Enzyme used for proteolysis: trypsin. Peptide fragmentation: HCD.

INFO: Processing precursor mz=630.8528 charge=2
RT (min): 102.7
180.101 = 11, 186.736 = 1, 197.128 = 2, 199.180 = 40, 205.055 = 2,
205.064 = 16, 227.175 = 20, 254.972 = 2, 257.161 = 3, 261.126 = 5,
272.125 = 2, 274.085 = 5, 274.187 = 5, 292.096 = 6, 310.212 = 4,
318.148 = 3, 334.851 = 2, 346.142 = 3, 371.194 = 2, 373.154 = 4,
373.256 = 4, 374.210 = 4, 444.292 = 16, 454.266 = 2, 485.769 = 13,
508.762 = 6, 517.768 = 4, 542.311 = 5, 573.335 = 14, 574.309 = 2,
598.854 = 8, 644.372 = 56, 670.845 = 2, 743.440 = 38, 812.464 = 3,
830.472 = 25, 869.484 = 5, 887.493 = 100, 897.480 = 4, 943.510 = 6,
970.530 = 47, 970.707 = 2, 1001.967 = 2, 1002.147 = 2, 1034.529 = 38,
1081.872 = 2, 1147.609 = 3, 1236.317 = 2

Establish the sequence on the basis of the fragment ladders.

A neutral mass of 1259.691 Da follows from the precursor at m/z 630.8528 with charge 2+.

Beginning at water plus a proton (19.018), read the y ions from the C-terminus:
y2 274.187: +255.169 = a gap that could be R + V
y3 373.256: +99.069 = V
y4 444.292: +71.036 = A
y5 573.335: +129.043 = E
y6 644.372: +71.037 = A
y7 743.440: +99.068 = V
y8 830.472: +87.032 = S
y9 887.493: +57.021 = G
y10 1034.529: +147.036 = M(+15.99)
y11 1147.609: +113.080 = L/I
Subtracting the last y ion from MH+: 113.09 = L/I

Beginning at a proton (1.007), read the b ions from the N-terminus:
b2 227.175: +226.168 = perhaps L/I + L/I
b3 374.210: +147.035 = M(+15.99)

Partial sequence: LLM[Oxidation]GSVAEAV<255.169>. Each L may be isoleucine.

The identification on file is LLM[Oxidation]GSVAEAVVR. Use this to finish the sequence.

255.169: VR, 255.170 by calculation
The peptide's calculated mass is 1259.691 Da.

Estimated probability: 99%
Interpreted peaks: [(887.493, "y9"), (644.372, "y6"), (970.530, "y10-CH4SO"), (199.180, "a2"), (1034.529, "y10"), (743.440, "y7"), (830.472, "y8"), (227.175, "b2"), (205.064, "internal M[Oxidation]G"), (444.292, "y4"), (573.335, "y5"), (485.769, "y10-CH4SO++"), (598.854, "precursor-CH4SO++"), (292.096, "internal M[Oxidation]GS"), (508.762, "y10-H2O++"), (274.187, "y2"), (274.085, "internal M[Oxidation]GS-H2O"), (869.484, "y9-H2O"), (261.126, "internal LM[Oxidation]"), (542.311, "y11-CH4SO++"), (373.256, "y3"), (374.210, "b3"), (310.212, "b3-CH4SO"), (517.768, "y10++"), (318.148, "internal LM[Oxidation]G"), (812.464, "y8-H2O"), (257.161, "y2-NH3"), (1147.609, "y11"), (272.125, "internal AEA"), (454.266, "b5-CH4SO"), (574.309, "y11++"), (371.194, "internal VAEA")]